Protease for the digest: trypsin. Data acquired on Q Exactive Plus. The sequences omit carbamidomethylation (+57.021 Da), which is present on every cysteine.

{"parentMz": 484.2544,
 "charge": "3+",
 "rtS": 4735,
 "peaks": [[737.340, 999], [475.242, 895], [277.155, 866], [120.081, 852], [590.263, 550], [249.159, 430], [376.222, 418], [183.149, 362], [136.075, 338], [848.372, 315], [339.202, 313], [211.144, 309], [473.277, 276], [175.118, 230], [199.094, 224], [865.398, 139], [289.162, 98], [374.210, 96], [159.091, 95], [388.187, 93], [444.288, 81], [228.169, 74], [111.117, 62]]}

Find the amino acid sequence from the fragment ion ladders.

Precursor m/z 484.2544 at 3+ works out to 1449.741 Da neutral mass.

y ladder from the C-terminus, baseline water + proton = 19.018:
y1 175.118: +156.100 = R
y2 289.162: +114.044 = N
y3 475.242: +186.080 = W
y4 590.263: +115.021 = D
y5 737.340: +147.077 = F
y6 865.398: +128.058 = Q
Gap from the last y ion to MH+: 585.35 = residues left unassigned

For the b series, read from the N-terminus and start from a proton (1.007):
b2 277.155: +276.148 = perhaps L/I + Y (order unknown)
b3 376.222: +99.067 = V
b4 473.277: +97.055 = P

From b 473.277, y 865.398 and the neutral mass: 113.08 = L/I

From these steps alone: [gap 276.148]VPLQFDWNR. Each L may be isoleucine.

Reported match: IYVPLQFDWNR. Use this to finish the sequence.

IY accounts for the 276.148 gap (calc. 276.147).
Total: 1449.740 Da calculated, 1449.741 Da from the precursor.

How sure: 99%
Peak assignments: 175.118: y1, 289.162: y2, 475.242: y3, 590.263: y4, 737.340: y5, 865.398: y6, 277.155: b2, 376.222: b3, 473.277: b4, 848.372: y6-NH3, 249.159: a2, 183.149: int. PL-CO, 211.144: int. PL, 339.202: int. PLQ, 120.081: immonium F, 136.075: immonium Y, 159.091: immonium W